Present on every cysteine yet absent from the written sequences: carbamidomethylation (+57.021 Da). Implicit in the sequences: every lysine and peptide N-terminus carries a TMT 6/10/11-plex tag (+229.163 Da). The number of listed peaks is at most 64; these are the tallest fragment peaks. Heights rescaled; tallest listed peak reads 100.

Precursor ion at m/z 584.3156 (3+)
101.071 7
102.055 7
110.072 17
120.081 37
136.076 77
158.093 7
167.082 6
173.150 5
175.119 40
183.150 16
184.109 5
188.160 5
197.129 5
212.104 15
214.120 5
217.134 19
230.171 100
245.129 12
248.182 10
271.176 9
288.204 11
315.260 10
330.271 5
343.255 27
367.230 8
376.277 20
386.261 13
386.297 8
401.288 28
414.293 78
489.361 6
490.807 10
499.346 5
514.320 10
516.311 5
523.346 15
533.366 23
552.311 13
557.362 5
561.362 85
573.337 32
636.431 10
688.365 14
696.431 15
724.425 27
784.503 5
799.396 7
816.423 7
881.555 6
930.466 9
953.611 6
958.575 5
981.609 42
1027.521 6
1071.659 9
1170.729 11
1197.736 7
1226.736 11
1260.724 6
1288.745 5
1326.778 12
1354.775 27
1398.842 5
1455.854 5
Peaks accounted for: 175.119 y1 | 288.204 y2 | 401.288 y3 | 516.311 y4 | 573.337 y5 | 688.365 y6 | 816.423 y7 | 930.466 y8 | 1027.521 y9 | 343.255 b1 | 414.293 b2 | 561.362 b3 | 724.425 b4 | 158.093 y1-NH3 | 271.176 y2-NH3 | 799.396 y7-NH3 | 315.260 a1 | 386.297 a2 | 533.366 a3 | 696.431 a4 | 184.109 internal-PN-CO | 212.104 internal-PN | 101.071 immonium Q | 120.081 immonium F | 136.076 immonium Y | 230.171 whole tag
Ranked matches:
#1 LAFYPNQDGDILR 0.99
PTMs: only the fixed ones
Chemical formula: C77[13C]4H124N19[15N]O23
Calculated monoisotopic mass: 1749.9253 Da
Matched intensity: 64%
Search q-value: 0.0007
Protein: GTPase-activating protein and VPS9 domain-containing protein 1 (GAPVD1, Q14C86)
Location: 1328-1340
Stretches of unproven order: none

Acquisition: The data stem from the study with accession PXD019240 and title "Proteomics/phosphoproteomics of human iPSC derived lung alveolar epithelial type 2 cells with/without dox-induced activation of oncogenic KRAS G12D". The sample is from Homo sapiens. Recorded for this sample: strain: iPSC line with NKX2-1 GFP and SFTPC tdTomato reporters; material: iPSC-derived alveolar epithelial type 2 cells; genotype: doxycycline-inducible KRAS G12D in AAVS1; extract: whole proteome; tmt mix: doxycycline vs vehicle. Proteins were proteolysed with trypsin. Instrument used: Q Exactive HF-X. Multiply charged fragments may be listed at their singly charged m/z, since the data were charge-deconvoluted.